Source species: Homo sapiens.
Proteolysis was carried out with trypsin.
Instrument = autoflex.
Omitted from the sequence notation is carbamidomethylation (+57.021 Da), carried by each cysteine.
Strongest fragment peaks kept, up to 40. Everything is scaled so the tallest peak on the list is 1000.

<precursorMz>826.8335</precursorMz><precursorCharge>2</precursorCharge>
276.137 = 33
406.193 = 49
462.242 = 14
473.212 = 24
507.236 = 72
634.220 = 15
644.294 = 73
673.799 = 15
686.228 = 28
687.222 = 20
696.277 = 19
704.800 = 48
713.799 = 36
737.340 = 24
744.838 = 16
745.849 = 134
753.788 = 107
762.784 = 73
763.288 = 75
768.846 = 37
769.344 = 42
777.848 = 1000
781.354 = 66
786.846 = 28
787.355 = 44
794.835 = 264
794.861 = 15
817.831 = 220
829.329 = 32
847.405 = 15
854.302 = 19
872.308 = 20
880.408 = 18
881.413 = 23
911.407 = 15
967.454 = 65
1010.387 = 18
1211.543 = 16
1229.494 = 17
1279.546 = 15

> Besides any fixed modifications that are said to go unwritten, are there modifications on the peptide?
Yes. Modification entry: oxidation on M2 and phosphorylation on S3.

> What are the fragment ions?
406.193 y4
507.236 y5
644.294 y6
781.354 y7
880.408 y8
967.454 y9
762.784 y13^2
276.137 b2
686.228 b5
872.308 b7
696.277 b12^2
753.788 b13^2
1279.546 y12-H3PO4
713.799 y13-H3PO4^2
473.212 b4-H3PO4
854.302 b7-H2O
911.407 b8-H3PO4
1229.494 b10-H2O
704.800 b13-H3PO4^2
777.848 precursor-H3PO4^2
794.835 precursor-CH4SO^2
817.831 precursor-H2O^2
763.288 y13^2 13C

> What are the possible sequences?
KM[Oxidation]S[Phospho]QDSVHHTSGDK
Est. probability: 99%
Other contenders: none found

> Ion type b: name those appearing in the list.
b2, b5, b7, b12 and b13.

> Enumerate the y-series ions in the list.
y4, y5, y6, y7, y8, y9 and y13.

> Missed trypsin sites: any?
Yes: after K1 (1 in all).